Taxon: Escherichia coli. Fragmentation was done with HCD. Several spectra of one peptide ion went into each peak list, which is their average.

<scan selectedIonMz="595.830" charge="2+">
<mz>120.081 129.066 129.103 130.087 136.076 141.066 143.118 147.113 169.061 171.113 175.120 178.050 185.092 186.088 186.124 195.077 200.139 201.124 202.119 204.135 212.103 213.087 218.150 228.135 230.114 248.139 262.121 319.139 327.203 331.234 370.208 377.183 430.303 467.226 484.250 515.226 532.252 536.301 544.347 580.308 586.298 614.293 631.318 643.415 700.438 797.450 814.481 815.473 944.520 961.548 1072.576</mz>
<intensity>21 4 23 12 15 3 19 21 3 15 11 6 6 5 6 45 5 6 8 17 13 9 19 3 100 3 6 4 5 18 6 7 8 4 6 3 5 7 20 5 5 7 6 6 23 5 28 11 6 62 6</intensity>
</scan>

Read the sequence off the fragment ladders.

From precursor m/z 595.830 and charge 2+, the neutral mass comes to 1189.645 Da.

y series, read from the C-terminus, starting from water plus a proton (19.018):
y1 147.113: +128.095 = K
y2 218.150: +71.037 = A
y3 331.234: +113.084 = L/I
y4 430.303: +99.069 = V
y5 544.347: +114.044 = N
y6 643.415: +99.068 = V
y7 700.438: +57.023 = G
y8 814.481: +114.043 = N
y9 961.548: +147.067 = F
From: last y ion; to: whole peptide (MH+); difference: 229.10 = possibly Q + T

Reading from the N-terminal end, the b series starts at a proton (1.007):
b2 230.114: +229.107 = possibly Q + T
b3 377.183: +147.069 = F

So far the sequence reads [229.107]FNGVNVLAK, with masses in place of the unread parts. Any L could be I.

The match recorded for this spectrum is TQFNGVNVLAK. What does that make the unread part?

- TQ: calculated 229.106, observed 229.107
Total: 1189.646 Da calculated, 1189.645 Da from the precursor.

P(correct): 99%
Peak annotations:
147.113  y1
218.150  y2
331.234  y3
430.303  y4
544.347  y5
643.415  y6
700.438  y7
814.481  y8
961.548  y9
230.114  b2
377.183  b3
129.103  y1-H2O
130.087  y1-NH3
200.139  y2-H2O
201.124  y2-NH3
797.450  y8-NH3
944.520  y9-NH3
1072.576  y10-NH3
212.103  b2-H2O
213.087  b2-NH3
202.119  a2
262.121  int(FN)
319.139  int(FNG)
327.203  int(NVL)
370.208  int(GVNV)
120.081  F immonium
815.473  y8 iso1